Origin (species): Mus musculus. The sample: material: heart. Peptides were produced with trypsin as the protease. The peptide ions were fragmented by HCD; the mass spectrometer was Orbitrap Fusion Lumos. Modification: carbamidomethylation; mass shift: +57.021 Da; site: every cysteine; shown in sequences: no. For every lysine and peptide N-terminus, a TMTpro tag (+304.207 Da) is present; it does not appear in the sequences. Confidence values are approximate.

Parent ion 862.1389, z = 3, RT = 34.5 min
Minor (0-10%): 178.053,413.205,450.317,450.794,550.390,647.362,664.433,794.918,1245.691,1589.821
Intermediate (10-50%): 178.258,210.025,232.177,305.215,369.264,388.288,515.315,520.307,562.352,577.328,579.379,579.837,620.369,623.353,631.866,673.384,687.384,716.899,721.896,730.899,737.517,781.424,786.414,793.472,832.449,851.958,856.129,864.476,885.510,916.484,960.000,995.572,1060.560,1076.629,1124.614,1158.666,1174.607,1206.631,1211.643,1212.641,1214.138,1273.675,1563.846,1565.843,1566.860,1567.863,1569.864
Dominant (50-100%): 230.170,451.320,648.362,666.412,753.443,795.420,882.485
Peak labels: 451.320 (y1) | 753.443 (y4) | 795.420 (b8^2) | 666.412 (y3) | 882.485 (y5) | 305.215 (tag ion) | 687.384 (b6^2) | 851.958 (b9^2) | 786.414 (b8-H2O^2) | 730.899 (b7^2) | 623.353 (b5^2) | 916.484 (b10^2) | 995.572 (y6) | 579.379 (y2) | 579.837 (b4^2) | 515.315 (b3^2) | 1124.614 (y7) | 721.896 (b7-H2O^2) | 562.352 (y2-NH3) | 737.517 (b1) | 1211.643 (y8) | 960.000 (b11^2) | 856.129 (prec-H2O^3) | 864.476 (y5-H2O) | 1158.666 (b4) | 369.264 (b1^2) | 450.794 (b2^2) | 1245.691 (b5) | 1589.821 (b8)
Call: KYEESQSELESSQK
Confidence in the match: 0.99
Formula: C93[13C]21H185N21[15N]6O39
Calculated mass: 2583.3850 Da
Precursor mass error: +3.8 ppm
Explained intensity: 55%
Bond coverage: 13 of 13
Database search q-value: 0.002
Observed mass: 2583.395 Da
Residues the ladder does not order: none